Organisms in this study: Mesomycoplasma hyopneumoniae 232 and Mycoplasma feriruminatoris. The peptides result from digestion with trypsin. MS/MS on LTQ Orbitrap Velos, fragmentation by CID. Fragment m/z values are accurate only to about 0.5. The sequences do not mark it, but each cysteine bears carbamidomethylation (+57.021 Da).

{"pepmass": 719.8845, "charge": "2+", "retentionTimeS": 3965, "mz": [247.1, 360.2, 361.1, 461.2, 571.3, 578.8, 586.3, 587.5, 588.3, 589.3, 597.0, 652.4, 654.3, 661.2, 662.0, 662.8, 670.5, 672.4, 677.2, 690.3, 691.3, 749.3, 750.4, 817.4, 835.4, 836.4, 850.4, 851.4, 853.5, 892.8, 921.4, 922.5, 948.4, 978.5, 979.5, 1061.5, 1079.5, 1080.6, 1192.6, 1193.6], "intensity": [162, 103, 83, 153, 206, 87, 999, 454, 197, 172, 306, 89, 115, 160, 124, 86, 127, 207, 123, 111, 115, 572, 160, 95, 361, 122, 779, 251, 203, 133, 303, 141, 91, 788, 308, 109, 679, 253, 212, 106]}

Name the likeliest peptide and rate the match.
1. VFLTGATYPQVDK (very high)

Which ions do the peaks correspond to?
* 247.1 = b2+
* 360.2 = b3+
* 361.1 = y3+
* 461.2 = b4+
* 571.3 = b6-H2O+
* 586.3 = y5+
* 597.0 = y11++
* 670.5 = y12++
* 672.4 = b7-H2O+
* 690.3 = b7+
* 749.3 = y6+
* 750.4 = y6+ iso1
* 835.4 = b8-H2O+
* 836.4 = b8-H2O+ iso1
* 850.4 = y7+
* 851.4 = y7+ iso1
* 853.5 = b8+
* 921.4 = y8+
* 922.5 = y8+ iso1
* 978.5 = y9+
* 979.5 = y9+ iso1
* 1061.5 = b10-NH3+ or y10-H2O+
* 1079.5 = y10+
* 1080.6 = y10+ iso1
* 1192.6 = y11+
* 1193.6 = y11+ iso1

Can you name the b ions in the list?
b2, b3, b4, b7 and b8.

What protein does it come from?
DUF1410 domain-containing protein (mhp447, Q600K8, Mesomycoplasma hyopneumoniae), residues 3701 to 3713.